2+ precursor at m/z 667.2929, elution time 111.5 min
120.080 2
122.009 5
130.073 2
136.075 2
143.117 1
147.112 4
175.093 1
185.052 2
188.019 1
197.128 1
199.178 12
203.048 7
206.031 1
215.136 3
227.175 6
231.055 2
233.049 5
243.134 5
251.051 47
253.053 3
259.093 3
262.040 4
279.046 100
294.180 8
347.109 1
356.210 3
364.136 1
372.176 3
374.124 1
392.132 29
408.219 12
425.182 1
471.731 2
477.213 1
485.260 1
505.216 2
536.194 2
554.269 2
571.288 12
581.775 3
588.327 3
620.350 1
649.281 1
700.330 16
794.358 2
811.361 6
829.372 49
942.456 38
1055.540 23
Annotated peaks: imm(F) (120.08), a1 (122.01), imm(Y) (136.08), y1 (147.11), LL internal (227.18), EL internal (243.13), a2 (251.05), EE internal (259.09), b2 (279.05), y2 (294.18), a3 (364.14), LEE internal (372.18), b3-H2O (374.12), b3 (392.13), y3 (408.22), YNF internal (425.18), y7^2+ (471.73), ELLE internal (485.26), b4 (505.22), EEYN internal (536.19), y4 (571.29), y5 (700.33), y6-H2O (811.36), y6 (829.37), y7 (942.46), y8 (1055.54)
Best match: C(+45.99)ELLEEYNFK
Estimated probability: 99%
Elemental formula: C59H88N12O19S2
Calculated monoisotopic mass: 1332.5730 Da
Matched intensity: 86%
Bond coverage: 8 of 9
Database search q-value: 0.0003
Protein: Novel secreted protein 16 (nsp-16, G3C8V7)
Location: 32-41
Measured neutral mass: 1332.571 Da

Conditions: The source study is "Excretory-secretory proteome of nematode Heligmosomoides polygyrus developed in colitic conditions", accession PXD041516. Organism(s): Heligmosomoides polygyrus bakeri. Sample details: material: excretory-secretory products; time: L4 stage (6 days post infection). Proteolysis was carried out with trypsin. Tandem mass spectra were obtained on LTQ Orbitrap Elite.